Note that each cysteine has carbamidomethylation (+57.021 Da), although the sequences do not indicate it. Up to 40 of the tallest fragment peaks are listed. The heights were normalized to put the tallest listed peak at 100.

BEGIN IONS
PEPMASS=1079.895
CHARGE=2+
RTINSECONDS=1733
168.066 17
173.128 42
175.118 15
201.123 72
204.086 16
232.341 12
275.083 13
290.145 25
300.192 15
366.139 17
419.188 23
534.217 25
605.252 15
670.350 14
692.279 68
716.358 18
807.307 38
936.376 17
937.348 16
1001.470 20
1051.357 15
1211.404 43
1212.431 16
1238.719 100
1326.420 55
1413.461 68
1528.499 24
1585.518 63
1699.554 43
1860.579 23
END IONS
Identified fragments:
201.123 b2
692.279 y6
1413.461 y12
1585.518 y14
1326.420 y11
1699.554 y15
1211.404 y10
173.128 a2
807.307 y7
534.217 y4
290.145 y2
1528.499 y13
419.188 y3
175.118 y1
300.192 b3
605.252 y5
Sequence: SLVCNGDSDCDEDSADEDR
Confidence in the match: 99%
Runners-up: -
PTMs: only the fixed ones; Calculated monoisotopic mass: 2157.7699 Da; Intensity explained: 67%; Cleavages seen: 15 of 18; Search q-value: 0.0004; Protein: Complement component C7 (C7, P10643); Residues: 100-118; Protein's organism: Homo sapiens; Stretches of unproven order: S1-L2, C10-E12

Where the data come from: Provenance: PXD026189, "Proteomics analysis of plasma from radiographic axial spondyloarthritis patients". Sample origin: Homo sapiens. Conditions of this sample: material: depleted plasma; time: baseline; treatment: none (pre-treatment); clinical group: axial spondyloarthritis, non-responder. The digest was prepared with trypsin. Instrument: Q Exactive HF.